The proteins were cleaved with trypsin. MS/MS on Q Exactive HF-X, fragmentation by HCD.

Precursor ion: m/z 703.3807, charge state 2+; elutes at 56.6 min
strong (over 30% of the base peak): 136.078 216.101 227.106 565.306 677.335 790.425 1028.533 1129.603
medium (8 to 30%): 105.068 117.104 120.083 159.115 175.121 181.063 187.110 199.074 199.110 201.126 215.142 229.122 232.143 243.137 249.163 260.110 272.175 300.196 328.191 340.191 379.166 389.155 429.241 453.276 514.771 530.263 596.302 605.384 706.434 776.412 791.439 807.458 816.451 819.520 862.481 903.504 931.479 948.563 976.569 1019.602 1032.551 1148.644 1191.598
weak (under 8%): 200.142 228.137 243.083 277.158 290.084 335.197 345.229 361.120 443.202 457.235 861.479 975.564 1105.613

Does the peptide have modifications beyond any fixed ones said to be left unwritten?
No, nothing to report.

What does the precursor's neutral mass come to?
1404.747 Da, found by subtracting 1.00728 from the m/z and multiplying the difference by 2.

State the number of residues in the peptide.
11 amino acid residues.

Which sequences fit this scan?
IYPELIFEEPR
Posterior probability: 0.99
Alternative assignments: none in contention

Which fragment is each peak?
120.083 (immonium F), 136.078 (immonium Y), 175.121 (y1), 249.163 (a2), 272.175 (y2), 277.158 (b2), 340.191 (int. PEL), 453.276 (int. PELI), 530.263 (y4), 565.306 (y9^2+), 677.335 (y5), 790.425 (y6), 903.504 (y7), 1032.551 (y8), 1129.603 (y9)
Further peaks fit a co-eluting peptide: SQYPDAFLFYR (2+), giving 216.101 (b2), 379.166 (b3), 816.451 (y6), 931.479 (y7), 1028.533 (y8), 1191.598 (y9)